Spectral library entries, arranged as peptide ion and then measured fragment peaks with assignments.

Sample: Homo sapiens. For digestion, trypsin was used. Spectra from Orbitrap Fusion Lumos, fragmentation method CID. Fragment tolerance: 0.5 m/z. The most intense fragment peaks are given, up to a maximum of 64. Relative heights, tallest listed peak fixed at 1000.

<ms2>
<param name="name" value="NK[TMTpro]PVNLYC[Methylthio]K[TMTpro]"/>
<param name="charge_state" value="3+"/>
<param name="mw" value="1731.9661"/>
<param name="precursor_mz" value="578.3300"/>
<mz>311.16 322.65 358.19 372.30 418.35 420.78 424.31 429.43 438.63 451.30 461.31 468.92 471.82 477.48 485.91 486.76 493.29 495.89 530.25 532.40 534.17 536.53 540.31 544.93 546.38 547.34 548.25 550.21 550.94 553.52 556.47 558.92 560.32 561.27 564.44 566.64 567.49 569.46 571.96 572.67 585.36 587.43 593.97 594.89 599.31 600.26 601.32 633.53 641.92 695.45 737.46 743.48 763.35 764.33 876.46 990.51 991.46 994.62 995.66 996.58 997.49 998.51 999.56 1001.52</mz>
<RelativeIntensity>69 62 51 91 41 45 36 102 32 310 75 58 66 262 974 37 97 68 38 31 32 32 48 74 77 752 165 95 92 56 138 497 100 51 65 67 976 85 91 54 93 40 1000 44 57 950 172 101 269 76 32 143 678 182 100 108 57 56 126 75 36 66 62 31</RelativeIntensity>
<ion>"" "b3++" "" "b4++" "" "" "" "b5++" "" "y1" "" "" "" "" "b6++" "" "" "y5++" "" "" "" "" "" "" "" "b2" "b2 isotope" "" "" "" "" "" "" "" "" "" "b7++" "" "" "" "" "" "y7++" "" "" "y2" "y2 isotope" "" "b8++" "" "" "b4" "y3" "y3 isotope" "y4" "y5" "y5 isotope" "" "" "" "" "" "" ""</ion>
</ms2>
Posterior probability: 0.99

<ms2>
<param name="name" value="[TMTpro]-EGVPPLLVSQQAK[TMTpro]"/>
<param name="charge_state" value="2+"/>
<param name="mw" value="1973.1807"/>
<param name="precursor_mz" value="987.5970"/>
<mz>308.26 434.30 451.33 491.33 492.29 520.32 522.30 562.35 563.41 589.42 590.35 591.33 650.44 687.49 693.00 700.66 778.57 812.51 843.90 865.57 872.10 897.48 920.91 934.52 964.51 969.41 978.69 1010.65 1020.91 1059.41 1077.50 1078.65 1108.61 1109.74 1190.87 1196.81 1217.84 1218.84 1224.83 1287.78 1324.84 1366.71 1367.81 1369.77 1383.92 1384.88 1385.88 1386.96 1399.87 1401.09 1401.79 1452.85 1483.95 1523.88 1524.93 1540.92 1541.85 1742.96 1813.05 1814.08 1814.99 1817.11 1817.89 1820.11</mz>
<RelativeIntensity>13 60 57 146 17 28 31 188 24 21 508 37 18 14 145 24 30 31 15 135 15 41 13 19 47 30 51 18 15 13 56 27 13 79 14 21 52 19 27 35 15 24 29 15 16 1000 161 23 14 59 31 38 13 53 15 77 22 19 25 48 21 32 31 29</RelativeIntensity>
<ion>"" "" "y1" "b2" "b2 isotope" "" "y2" "a3" "" "" "b3" "b3 isotope" "y3" "" "y10++" "" "y4" "" "" "y5" "" "b6" "" "" "y6" "" "precursor-H2O++" "b7" "" "" "" "" "" "b8" "" "b9" "" "" "" "y9" "b10" "" "y10-NH3" "" "" "y10" "y10 isotope" "" "" "" "" "b11" "" "" "" "y12" "y12 isotope" "" "" "" "" "" "" ""</ion>
</ms2>
Posterior probability: 0.99